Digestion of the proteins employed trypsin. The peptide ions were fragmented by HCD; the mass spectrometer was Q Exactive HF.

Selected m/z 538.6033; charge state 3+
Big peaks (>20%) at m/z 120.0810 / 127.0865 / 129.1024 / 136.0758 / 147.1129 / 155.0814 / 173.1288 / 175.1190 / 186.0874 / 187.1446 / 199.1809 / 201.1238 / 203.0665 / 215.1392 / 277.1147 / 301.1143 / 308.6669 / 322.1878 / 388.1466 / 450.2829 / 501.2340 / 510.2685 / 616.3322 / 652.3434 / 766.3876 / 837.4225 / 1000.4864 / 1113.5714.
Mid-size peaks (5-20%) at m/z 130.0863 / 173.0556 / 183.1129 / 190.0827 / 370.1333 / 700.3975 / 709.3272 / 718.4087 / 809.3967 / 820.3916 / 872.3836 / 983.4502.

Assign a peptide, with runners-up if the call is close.
#1 LSDGQIYANSDFRK | 99%

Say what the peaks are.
{"147.1129": "y1", "450.2829": "y3", "652.3434": "y5", "766.3876": "y6", "837.4225": "y7", "1000.4864": "y8", "1113.5714": "y9", "201.1238": "b2", "501.2340": "b5", "129.1024": "y1-18", "130.0863": "y1-17", "820.3916": "y7-17", "183.1129": "b2-18", "173.1288": "a2", "173.0556": "DG internal", "186.0874": "GQ internal", "203.0665": "SD internal", "301.1143": "DGQ internal", "388.1466": "SDGQ internal", "120.0810": "Imm-F", "136.0758": "Imm-Y"}

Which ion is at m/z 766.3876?
The peak at m/z 766.3876 is y6: the last 6 residues (NSDFRK), charge 1+.

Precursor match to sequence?
Error +2.2 ppm vs. calculated m/z 538.6021.

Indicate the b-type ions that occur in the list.
b2 and b5.